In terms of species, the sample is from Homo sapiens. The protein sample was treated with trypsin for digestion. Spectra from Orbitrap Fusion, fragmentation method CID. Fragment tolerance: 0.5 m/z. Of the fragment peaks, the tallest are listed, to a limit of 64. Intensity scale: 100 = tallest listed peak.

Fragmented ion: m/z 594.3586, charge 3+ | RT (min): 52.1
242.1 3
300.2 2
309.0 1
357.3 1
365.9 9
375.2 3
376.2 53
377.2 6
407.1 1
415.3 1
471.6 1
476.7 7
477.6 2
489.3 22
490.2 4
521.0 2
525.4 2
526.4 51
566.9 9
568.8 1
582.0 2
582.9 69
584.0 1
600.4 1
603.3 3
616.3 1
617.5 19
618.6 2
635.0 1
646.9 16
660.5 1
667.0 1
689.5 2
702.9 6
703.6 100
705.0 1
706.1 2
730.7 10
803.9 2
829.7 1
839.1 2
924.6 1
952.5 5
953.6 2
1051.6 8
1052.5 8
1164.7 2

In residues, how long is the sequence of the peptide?
11 amino acid residues.

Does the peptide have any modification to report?
Yes. Modification list: a TMT 6/10/11-plex tag on the N-terminus and a TMT 6/10/11-plex tag on K11.

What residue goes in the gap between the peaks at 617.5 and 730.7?
The interval measures 113.2 and matches leucine or isoleucine (L/I), residue mass 113.1.

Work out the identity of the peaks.
376.2 y_1 +K[+229.1629] | 489.3 y_2 +I | 617.5 y_3 +Q | 730.7 y_4 +I | 365.9 y_4 2+ | 952.5 b_6 | 476.7 b_6 2+ | 1051.6 b_7 +V | 526.4 b_7 2+ | 1164.7 b_8 +I | 582.9 b_8 2+ | 646.9 b_9 2+ +Q | 703.6 b_10 2+ +I | 377.2 y_1 iso1 | 490.2 y_2 iso1 | 618.6 y_3 iso1 | 953.6 b_6 iso1

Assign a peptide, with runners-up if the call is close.
[+229.1629]-SFPDYLVIQIK[+229.1629]
Conf.: high, 98%